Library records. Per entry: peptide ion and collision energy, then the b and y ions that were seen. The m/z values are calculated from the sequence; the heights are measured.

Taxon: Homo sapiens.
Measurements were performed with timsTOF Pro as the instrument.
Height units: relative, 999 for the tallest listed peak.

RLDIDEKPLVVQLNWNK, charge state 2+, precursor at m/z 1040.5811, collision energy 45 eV
870.468 / 999 [b7]
385.219 / 864 [b3]
674.362 / 661 [y5]
613.330 / 540 [b5]
802.421 / 533 [y6]
901.489 / 452 [y7]

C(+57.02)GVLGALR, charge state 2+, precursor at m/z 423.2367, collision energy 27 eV
416.262 / 999 [y4]
685.436 / 861 [y7]
288.203 / 659 [y2]
628.414 / 635 [y6]
359.240 / 591 [y3]
529.346 / 276 [y5]

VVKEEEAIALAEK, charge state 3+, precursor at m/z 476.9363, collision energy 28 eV
785.404 / 999 [b7]
531.314 / 931 [y5]
615.832 / 697 [y11²⁺]
456.282 / 552 [b4]
1102.563 / 520 [y10]
347.193 / 458 [y3]
715.435 / 442 [y7]
644.398 / 437 [y6]
585.324 / 421 [b5]
714.367 / 307 [b6]
460.277 / 224 [y4]

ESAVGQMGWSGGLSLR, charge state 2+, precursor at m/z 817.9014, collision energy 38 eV
375.235 / 999 [y3]
444.209 / 957 [b5]
1063.535 / 814 [y10]
602.362 / 798 [y6]
946.409 / 714 [b9]
760.329 / 697 [b8]
875.473 / 638 [y8]
689.394 / 588 [y7]
1260.568 / 562 [b13]
1248.615 / 428 [y12]
932.495 / 269 [y9]
1147.484 / 76 [b12]

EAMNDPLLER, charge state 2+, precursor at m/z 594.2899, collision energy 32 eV
742.409 / 999 [y6]
530.330 / 402 [y4]
627.382 / 363 [y5]
987.493 / 247 [y8]
856.452 / 214 [y7]
417.246 / 212 [y3]
1058.530 / 208 [y9]
332.127 / 135 [b3]

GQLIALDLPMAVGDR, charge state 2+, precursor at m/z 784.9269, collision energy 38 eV
973.477 / 999 [y9]
1086.561 / 921 [y10]
1270.682 / 567 [y12]
299.171 / 451 [b3]
596.377 / 441 [b6]
858.450 / 417 [y8]
483.293 / 412 [b5]
347.167 / 407 [y3]
412.255 / 383 [b4]
517.273 / 364 [y5]
446.236 / 354 [y4]
711.404 / 340 [b7]
745.366 / 325 [y7]
921.540 / 325 [b9]
1157.598 / 291 [y11]
824.488 / 189 [b8]
648.313 / 102 [y6]

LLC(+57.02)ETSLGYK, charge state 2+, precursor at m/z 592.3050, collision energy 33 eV
957.435 / 999 [y8]
367.198 / 813 [y3]
797.404 / 773 [y7]
480.282 / 552 [y4]
387.206 / 488 [b3]
567.314 / 436 [y5]
668.361 / 430 [y6]
1070.519 / 401 [y9]

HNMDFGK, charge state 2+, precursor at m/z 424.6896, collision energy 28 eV
498.177 / 999 [b4]
351.203 / 562 [y3]
597.270 / 495 [y5]
383.150 / 374 [b3]
711.313 / 336 [y6]
702.266 / 164 [b6]
466.230 / 38 [y4]

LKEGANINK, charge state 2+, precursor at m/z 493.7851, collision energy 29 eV
616.341 / 999 [y6]
371.229 / 703 [b3]
613.330 / 610 [b6]
261.156 / 581 [y2]
745.384 / 455 [y7]
559.320 / 333 [y5]
428.250 / 277 [b4]
873.479 / 235 [y8]
840.457 / 220 [b8]
726.414 / 197 [b7]